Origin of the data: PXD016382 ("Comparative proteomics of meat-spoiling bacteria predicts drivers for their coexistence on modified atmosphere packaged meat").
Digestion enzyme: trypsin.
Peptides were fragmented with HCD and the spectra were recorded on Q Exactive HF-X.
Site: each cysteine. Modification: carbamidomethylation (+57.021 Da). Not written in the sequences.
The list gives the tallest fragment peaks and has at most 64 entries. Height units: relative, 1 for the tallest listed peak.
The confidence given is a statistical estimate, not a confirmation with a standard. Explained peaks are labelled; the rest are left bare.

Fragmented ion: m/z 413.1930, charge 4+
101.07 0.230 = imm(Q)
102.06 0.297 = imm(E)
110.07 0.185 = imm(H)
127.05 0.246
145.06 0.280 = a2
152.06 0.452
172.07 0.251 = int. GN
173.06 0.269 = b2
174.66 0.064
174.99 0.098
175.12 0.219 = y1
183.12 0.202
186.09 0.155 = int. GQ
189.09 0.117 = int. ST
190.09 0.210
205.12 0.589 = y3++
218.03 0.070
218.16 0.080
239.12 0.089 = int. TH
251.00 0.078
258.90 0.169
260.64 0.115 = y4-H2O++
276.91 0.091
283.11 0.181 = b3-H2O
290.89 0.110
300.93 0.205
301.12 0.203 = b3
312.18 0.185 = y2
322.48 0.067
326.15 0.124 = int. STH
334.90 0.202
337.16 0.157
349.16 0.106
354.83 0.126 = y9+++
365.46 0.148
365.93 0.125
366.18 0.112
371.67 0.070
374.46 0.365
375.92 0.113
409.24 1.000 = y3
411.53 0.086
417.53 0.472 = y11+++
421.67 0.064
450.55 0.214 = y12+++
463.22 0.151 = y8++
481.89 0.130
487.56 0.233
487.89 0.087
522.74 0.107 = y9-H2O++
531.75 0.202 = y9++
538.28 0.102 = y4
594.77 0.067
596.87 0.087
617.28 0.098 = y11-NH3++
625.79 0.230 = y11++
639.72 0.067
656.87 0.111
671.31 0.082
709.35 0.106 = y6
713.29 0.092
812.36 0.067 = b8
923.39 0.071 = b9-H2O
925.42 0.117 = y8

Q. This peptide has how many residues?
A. Its length is 15 residues.

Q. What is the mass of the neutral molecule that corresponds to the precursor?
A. Neutral mass: 1648.743 Da; formula: (m/z − 1.00728) × 4.

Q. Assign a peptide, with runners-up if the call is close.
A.
  DGQVSTHSEGNEPHR: almost certain, 99%

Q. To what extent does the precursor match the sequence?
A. Compared with the calculated m/z (413.1870), the error amounts to +14.5 ppm.